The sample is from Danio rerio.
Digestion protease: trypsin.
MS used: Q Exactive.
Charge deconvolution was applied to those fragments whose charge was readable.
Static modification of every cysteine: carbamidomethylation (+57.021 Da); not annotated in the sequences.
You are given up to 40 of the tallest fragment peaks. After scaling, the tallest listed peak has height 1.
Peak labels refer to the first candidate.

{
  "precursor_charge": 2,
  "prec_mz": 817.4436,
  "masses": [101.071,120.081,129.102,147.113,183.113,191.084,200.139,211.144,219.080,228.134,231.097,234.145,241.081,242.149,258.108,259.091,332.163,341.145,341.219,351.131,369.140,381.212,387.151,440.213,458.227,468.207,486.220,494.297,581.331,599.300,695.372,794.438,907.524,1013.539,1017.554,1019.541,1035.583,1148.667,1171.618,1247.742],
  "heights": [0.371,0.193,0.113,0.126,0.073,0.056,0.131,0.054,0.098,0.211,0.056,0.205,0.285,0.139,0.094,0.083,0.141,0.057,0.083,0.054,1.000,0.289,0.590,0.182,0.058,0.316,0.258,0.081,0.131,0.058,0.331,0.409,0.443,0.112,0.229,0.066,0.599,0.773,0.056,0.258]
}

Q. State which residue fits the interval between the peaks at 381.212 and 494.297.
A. Gap of 113.085 observed, consistent with residue mass 113.084 for leucine or isoleucine (L/I).

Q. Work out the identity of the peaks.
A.
Imm-Q	101.071
Imm-F	120.081
y1-H2O	129.102
y1	147.113
int(QV-CO)	200.139
int(QV)	228.134
a2	231.097
y2	234.145
b2-H2O	241.081
int(IQ)	242.149
int(EQ)	258.108
b2	259.091
int(QVI)	341.219
b3-H2O	369.140
y3	381.212
b3	387.151
a4	458.227
b4-H2O	468.207
b4	486.220
y4	494.297
y5	581.331
b5	599.300
y6	695.372
y7	794.438
y8	907.524
y9	1035.583
y10	1148.667
y11	1247.742

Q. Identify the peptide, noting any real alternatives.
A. EEQVIQLVNSIFSK
Posterior probability: 99%

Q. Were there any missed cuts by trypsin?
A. Zero.

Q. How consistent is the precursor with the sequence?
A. The calculated m/z is 817.4434, so the error is +0.2 ppm.

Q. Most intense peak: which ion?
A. The ion at m/z 369.140 is b3-H2O, corresponding to the first 3 residues (EEQ), charge 1+ after loss of water.

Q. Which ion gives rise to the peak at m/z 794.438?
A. At m/z 794.438 the ion is y7, which denotes the last 7 residues (VNSIFSK), charge 1+.